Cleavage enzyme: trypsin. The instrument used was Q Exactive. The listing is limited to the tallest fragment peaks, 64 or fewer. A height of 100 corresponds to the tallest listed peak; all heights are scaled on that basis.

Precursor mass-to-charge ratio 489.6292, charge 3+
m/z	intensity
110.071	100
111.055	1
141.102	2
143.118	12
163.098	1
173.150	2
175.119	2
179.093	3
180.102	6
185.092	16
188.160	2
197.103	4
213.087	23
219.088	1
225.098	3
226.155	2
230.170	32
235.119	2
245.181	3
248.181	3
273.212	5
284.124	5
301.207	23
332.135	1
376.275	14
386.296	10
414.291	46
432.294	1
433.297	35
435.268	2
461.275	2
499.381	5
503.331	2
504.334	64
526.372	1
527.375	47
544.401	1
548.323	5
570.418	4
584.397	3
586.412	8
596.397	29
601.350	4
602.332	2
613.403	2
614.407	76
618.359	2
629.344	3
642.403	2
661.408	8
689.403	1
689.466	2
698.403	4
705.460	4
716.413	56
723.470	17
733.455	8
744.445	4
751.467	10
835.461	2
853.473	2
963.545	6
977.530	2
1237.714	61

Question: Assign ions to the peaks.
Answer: [(110.07, "H immonium"), (185.09, "int PD-CO"), (197.10, "int SH-CO"), (213.09, "int PD"), (225.10, "int SH"), (230.17, "whole tag"), (235.12, "int HP"), (273.21, "a1"), (284.12, "int PDA"), (301.21, "b1"), (376.28, "y1"), (386.30, "a2"), (414.29, "b2"), (433.30, "y2"), (499.38, "a3"), (504.33, "y3"), (527.38, "b3"), (586.41, "a4"), (596.40, "b4-H2O"), (601.35, "y4-H2O"), (602.33, "y4-NH3"), (614.41, "b4"), (698.40, "y5-H2O"), (716.41, "y5"), (723.47, "a5"), (733.46, "b5-H2O"), (751.47, "b5"), (835.46, "y6-H2O"), (853.47, "y6"), (963.55, "b7")]

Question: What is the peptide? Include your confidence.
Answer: [TMT6plex]-AIISHPDAGK[TMT6plex] (confident)

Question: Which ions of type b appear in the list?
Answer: b1, b2, b3, b4, b5 and b7.

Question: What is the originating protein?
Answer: Peptide chain release factor 3 (prfC, Q99V72), residues 14 to 23.

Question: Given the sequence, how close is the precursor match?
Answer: The m/z should be 489.6292 in theory, so the error is -0.1 ppm.

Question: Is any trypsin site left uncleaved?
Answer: There are none.